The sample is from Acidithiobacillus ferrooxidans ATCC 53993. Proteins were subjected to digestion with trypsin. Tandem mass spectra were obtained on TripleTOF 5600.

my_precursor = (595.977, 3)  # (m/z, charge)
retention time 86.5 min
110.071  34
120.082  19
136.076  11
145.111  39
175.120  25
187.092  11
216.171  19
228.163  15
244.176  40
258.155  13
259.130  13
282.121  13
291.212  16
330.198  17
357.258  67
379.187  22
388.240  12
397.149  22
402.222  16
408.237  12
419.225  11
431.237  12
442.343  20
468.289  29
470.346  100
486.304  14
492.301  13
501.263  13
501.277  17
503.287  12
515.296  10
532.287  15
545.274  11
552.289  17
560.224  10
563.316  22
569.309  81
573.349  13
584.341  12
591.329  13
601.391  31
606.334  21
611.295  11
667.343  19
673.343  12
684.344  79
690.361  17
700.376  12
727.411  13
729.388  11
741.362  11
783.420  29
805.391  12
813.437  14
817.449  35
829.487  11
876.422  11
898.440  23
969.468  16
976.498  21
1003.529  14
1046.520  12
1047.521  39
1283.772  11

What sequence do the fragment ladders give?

The 3+ precursor at m/z 595.977 corresponds to a neutral mass of 1784.909 Da.

y series, C-terminal end first, starting from the mass of water plus a proton (19.018):
y1 175.120: +156.102 = R
y(n) 569.309: +394.189 = a gap, left open
y(n) 684.344: +115.035 = D
y(n) 783.420: +99.076 = V
y(n) 898.440: +115.020 = D
y(n) 969.468: +71.028 = A
Going from the last y ion to the whole peptide (MH+): 816.45 = a gap, left open

Reading the b ions from the N-terminus, with a proton (1.007) as the start:
b1 244.176: +243.169 = V with the terminal +144.10
b2 357.258: +113.082 = L/I
b3 470.346: +113.088 = L/I
b4 601.391: +131.045 = M
b6 817.449: +216.058 = a gap that fits D + T, or E + S (order open)
b(n) 1003.529: +186.080 = a gap that fits W, or A + D, or E + G (order open)

Sequence with mass gaps: [iTRAQ4plex]-VLLM[216.058]ADVD[394.189]R. Each L may be isoleucine.

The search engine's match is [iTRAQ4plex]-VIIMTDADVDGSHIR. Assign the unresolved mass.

- TD: calculated 216.075, observed 216.058
- GSHI: calculated 394.196, observed 394.189
The peptide's calculated mass is 1784.921 Da.

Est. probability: 99%
Peaks accounted for: 175.120 [y1], 569.309 [y5], 684.344 [y6], 783.420 [y7], 898.440 [y8], 969.468 [y9], 244.176 [b1], 357.258 [b2], 470.346 [b3], 601.391 [b4], 817.449 [b6], 1003.529 [b8], 408.237 [y3-NH3], 552.289 [y5-NH3], 442.343 [a3], 282.121 [internal-GSH], 397.149 [internal-DGSH], 110.071 [Imm-H], 145.111 [tag ion]